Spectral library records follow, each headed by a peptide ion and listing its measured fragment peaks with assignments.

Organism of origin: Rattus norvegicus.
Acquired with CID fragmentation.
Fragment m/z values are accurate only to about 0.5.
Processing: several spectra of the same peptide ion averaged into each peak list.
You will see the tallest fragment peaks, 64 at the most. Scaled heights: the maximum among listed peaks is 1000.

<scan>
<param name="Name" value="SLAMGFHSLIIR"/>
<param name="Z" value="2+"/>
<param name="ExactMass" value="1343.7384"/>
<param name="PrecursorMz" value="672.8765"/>
<masses>201.1 272.1 288.4 370.0 401.4 442.2 443.4 472.1 514.5 528.7 537.6 538.6 542.8 555.7 564.1 565.1 573.1 574.1 589.4 601.5 602.5 607.3 629.7 642.5 646.7 647.1 650.3 651.2 652.6 653.4 654.8 655.5 656.2 658.1 659.6 660.2 661.0 662.6 663.9 664.6 716.4 720.6 726.3 738.5 739.5 740.6 744.4 745.5 781.3 831.5 885.6 886.6 926.6 942.6 943.6 944.6 1057.5 1058.6 1073.6 1074.7 1144.6 1145.6 1170.5 1171.6</masses>
<heights>46 142 97 55 129 90 47 173 134 74 638 101 48 44 137 45 1000 150 73 432 184 49 64 48 66 47 57 45 43 52 70 90 59 52 44 54 43 196 484 155 68 46 71 615 237 49 176 77 44 79 261 130 49 703 359 149 134 63 157 97 123 78 119 70</heights>
<annotation>"b2" "b3" "y2" "y6++" "y3" "b5-H2O" "" "y8++" "y4" "" "y9++" "" "" "" "y10-H2O++" "" "y10++" "" "b6-H2O" "y5" "y5 isotope" "b6" "" "" "" "" "" "" "" "" "" "" "" "" "" "" "" "" "parent-H2O++" "" "a7" "y6-H2O" "b7-H2O" "y6" "y6 isotope" "" "b7" "b7 isotope" "" "b8" "y7" "y7 isotope" "b9-H2O" "y8" "y8 isotope" "" "b10" "b10 isotope" "y9" "y9 isotope" "y10" "y10 isotope" "b11" "b11 isotope"</annotation>
</scan>
Posterior probability: 99%

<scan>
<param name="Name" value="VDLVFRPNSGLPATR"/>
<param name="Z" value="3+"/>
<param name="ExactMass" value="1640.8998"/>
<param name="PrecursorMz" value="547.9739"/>
<masses>177.1 210.1 215.1 221.1 222.7 265.1 303.1 309.2 318.0 319.1 327.3 328.2 353.2 381.3 387.0 399.2 409.2 427.2 444.3 445.4 456.9 459.3 476.7 492.9 503.3 529.1 530.1 531.2 535.0 536.1 538.4 539.5 574.3 586.0 591.1 599.8 600.5 601.4 608.5 609.4 648.8 658.1 705.6 714.6 715.5 730.4 772.1 773.1 795.4 1198.6</masses>
<heights>21 12 20 15 25 13 14 14 61 10 11 39 11 39 39 29 56 62 119 10 54 19 57 21 24 71 67 25 90 30 35 16 11 16 32 167 49 16 1000 39 14 352 13 421 31 21 56 12 14 16</heights>
<annotation>"" "" "b2" "" "y4++" "" "" "" "" "" "" "b3" "" "" "" "" "b4-H2O" "" "y4" "y4 isotope" "y9++" "" "y13+++" "" "" "" "" "" "y10++" "" "" "" "" "" "" "" "" "" "y11++" "" "" "y12++" "" "y13++" "" "b6" "y14++" "" "" ""</annotation>
</scan>
Posterior probability: 99%

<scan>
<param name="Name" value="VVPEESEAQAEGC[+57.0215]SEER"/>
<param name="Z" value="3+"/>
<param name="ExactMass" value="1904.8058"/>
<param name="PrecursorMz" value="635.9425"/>
<masses>288.3 304.2 415.2 421.5 433.2 434.3 469.2 486.3 514.9 520.5 521.3 533.4 554.2 564.0 568.9 570.1 571.2 585.0 589.0 590.5 596.7 599.7 600.6 601.7 604.3 606.1 606.6 609.3 610.2 611.4 613.2 614.0 615.0 615.7 617.4 618.4 619.2 620.3 621.1 622.7 623.5 624.2 626.1 627.0 628.0 680.3 695.4 704.3 737.3 738.3 770.6 771.4 837.4 842.4 845.5 854.5 855.4 866.4 867.3 885.8 937.3 969.4 982.2 983.3</masses>
<heights>53 91 47 67 145 53 80 78 137 137 51 115 54 184 71 532 47 188 53 268 62 172 70 52 125 68 48 86 64 47 117 145 62 56 220 272 105 101 84 117 89 228 253 118 60 75 75 47 391 68 93 78 57 51 115 1000 223 169 61 66 80 67 48 77</heights>
<annotation>"" "y2" "y3-H2O" "" "y3" "y3 isotope" "y8++" "" "" "y4 or b10++" "" "y9++" "b5" "" "y10++" "" "" "" "" "" "" "" "" "" "" "" "" "" "" "" "" "b12++" "" "" "" "" "" "" "" "" "" "" "" "" "" "y5" "" "" "y6" "y6 isotope" "" "" "" "" "y15-H2O++" "y15++" "" "y7" "y7 isotope" "" "y8" "b9" "" ""</annotation>
</scan>
Posterior probability: 99%